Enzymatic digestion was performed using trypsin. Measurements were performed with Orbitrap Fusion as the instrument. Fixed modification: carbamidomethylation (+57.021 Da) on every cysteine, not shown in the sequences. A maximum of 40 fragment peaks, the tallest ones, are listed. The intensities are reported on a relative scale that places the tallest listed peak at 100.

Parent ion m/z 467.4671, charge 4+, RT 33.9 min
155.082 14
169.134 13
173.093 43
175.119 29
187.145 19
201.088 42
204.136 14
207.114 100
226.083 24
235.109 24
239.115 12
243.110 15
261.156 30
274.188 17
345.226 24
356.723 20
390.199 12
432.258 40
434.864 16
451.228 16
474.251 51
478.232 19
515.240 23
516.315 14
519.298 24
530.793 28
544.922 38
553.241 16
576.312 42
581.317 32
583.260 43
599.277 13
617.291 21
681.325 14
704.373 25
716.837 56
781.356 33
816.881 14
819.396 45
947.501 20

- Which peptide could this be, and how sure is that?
  #1 AYAEAQKARDEDEEGGK 99%

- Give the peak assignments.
  204.136 y2, 207.114 a2, 235.109 b2, 261.156 y3, 390.199 y4, 478.232 y13(3+), 544.922 y15(3+), 553.241 y10(2+), 599.277 y16(3+), 617.291 b11(2+), 681.325 y12(2+), 716.837 y13(2+), 781.356 y14(2+), 816.881 y15(2+)

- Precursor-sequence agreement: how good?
  Computed m/z 467.4671, giving +0.1 ppm error.